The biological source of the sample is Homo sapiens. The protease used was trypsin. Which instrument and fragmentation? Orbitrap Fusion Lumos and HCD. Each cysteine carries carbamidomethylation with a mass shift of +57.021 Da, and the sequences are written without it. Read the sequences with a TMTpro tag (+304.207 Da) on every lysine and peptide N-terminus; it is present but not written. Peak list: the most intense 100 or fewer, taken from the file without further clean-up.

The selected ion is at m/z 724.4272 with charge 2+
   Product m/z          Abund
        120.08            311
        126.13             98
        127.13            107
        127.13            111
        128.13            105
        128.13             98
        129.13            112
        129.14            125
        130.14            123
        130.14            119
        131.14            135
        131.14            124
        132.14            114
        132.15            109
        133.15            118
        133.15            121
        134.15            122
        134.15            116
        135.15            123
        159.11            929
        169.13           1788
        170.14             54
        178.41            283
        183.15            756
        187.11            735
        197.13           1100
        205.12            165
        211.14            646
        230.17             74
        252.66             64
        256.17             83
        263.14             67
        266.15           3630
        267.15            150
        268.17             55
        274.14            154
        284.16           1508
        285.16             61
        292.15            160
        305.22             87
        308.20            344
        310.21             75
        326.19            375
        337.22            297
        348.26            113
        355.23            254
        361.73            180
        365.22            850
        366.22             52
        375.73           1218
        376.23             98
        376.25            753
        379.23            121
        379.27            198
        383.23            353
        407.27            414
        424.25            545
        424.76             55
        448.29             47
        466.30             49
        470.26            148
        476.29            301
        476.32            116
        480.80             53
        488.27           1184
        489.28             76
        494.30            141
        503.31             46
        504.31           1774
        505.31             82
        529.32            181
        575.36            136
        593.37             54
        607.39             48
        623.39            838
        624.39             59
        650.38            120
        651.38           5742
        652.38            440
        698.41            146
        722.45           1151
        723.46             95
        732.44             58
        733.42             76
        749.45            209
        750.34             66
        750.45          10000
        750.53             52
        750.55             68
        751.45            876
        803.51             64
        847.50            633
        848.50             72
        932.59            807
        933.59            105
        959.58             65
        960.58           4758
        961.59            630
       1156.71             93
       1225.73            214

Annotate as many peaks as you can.
205.12: y2; 292.15: y3; 488.27: y5; 698.41: y7; 376.25: b1; 504.31: b2; 651.38: b3; 750.45: b4; 847.50: b5; 960.58: b6; 1156.71: b8; 187.11: y2-H2O; 274.14: y3-H2O; 470.26: y5-H2O; 732.44: b4-H2O; 733.42: b4-NH3; 1225.73: b9-H2O; 348.26: a1; 476.32: a2; 623.39: a3; 722.45: a4; 932.59: a6; 169.13: internal VP-CO; 183.15: internal PL-CO; 197.13: internal VP; 211.14: internal PL; 266.15: internal PVS-H2O; 284.16: internal PVS; 308.20: internal PLP; 310.21: internal VPL; 383.23: internal PVSV; 407.27: internal VPLP; 494.30: internal PLPVS; 593.37: internal PLPVSV; 120.08: Imm-F; 305.22: cleaved tag; 126.13: tag reporter; 127.13: tag reporter; 127.13: tag reporter; 128.13: tag reporter; 128.13: tag reporter; 129.13: tag reporter; 129.14: tag reporter; 130.14: tag reporter; 130.14: tag reporter; 131.14: tag reporter; 131.14: tag reporter; 132.14: tag reporter; 132.15: tag reporter; 133.15: tag reporter; 133.15: tag reporter; 134.15: tag reporter; 134.15: tag reporter; 135.15: tag reporter; 170.14: internal VP-CO isotope; 267.15: internal PVS-H2O isotope; 285.16: internal PVS isotope; 489.28: y5 isotope; 505.31: b2 isotope; 624.39: a3 isotope; 652.38: b3 isotope; 723.46: a4 isotope; 751.45: b4 isotope; 848.50: b5 isotope; 933.59: a6 isotope; 961.59: b6 isotope

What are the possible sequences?
1. AQFVPLPVSVS (near certain)